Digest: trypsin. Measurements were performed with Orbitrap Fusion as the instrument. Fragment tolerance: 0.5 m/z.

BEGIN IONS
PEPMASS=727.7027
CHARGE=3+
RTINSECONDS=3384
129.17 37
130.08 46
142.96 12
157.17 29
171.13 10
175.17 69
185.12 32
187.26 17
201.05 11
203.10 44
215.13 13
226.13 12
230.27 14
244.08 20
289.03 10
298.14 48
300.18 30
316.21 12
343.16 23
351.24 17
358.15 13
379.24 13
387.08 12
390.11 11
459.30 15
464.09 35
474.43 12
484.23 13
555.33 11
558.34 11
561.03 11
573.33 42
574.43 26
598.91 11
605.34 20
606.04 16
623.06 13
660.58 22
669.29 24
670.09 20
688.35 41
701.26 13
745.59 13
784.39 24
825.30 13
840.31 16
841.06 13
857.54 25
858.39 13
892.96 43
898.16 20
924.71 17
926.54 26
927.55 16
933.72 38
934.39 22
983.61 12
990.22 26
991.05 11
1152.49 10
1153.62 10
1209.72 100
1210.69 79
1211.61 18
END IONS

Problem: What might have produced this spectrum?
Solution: TTIADLNDKPADTHDVWLR, 99%

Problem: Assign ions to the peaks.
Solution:
| m/z | ion |
|---|---|
| 157.17 | y_1-H2O |
| 175.17 | y_1 |
| 185.12 | b_2-H2O |
| 203.10 | b_2 |
| 298.14 | b_3-H2O |
| 316.21 | b_3 |
| 464.09 | y_7++ |
| 474.43 | y_3 |
| 484.23 | b_5-H2O |
| 555.33 | y_4-H2O |
| 573.33 | y_4 |
| 605.34 | y_10++ |
| 660.58 | y_17+++ or y_11-H2O++ |
| 669.29 | y_11++ |
| 688.35 | y_5 |
| 840.31 | y_14++ |
| 898.16 | y_15++ |
| 926.54 | y_7 |
| 927.55 | y_7 iso1 |
| 933.72 | y_16++ |
| 990.22 | y_17++ |
| 1209.72 | y_10 |
| 1210.69 | y_10 iso1 |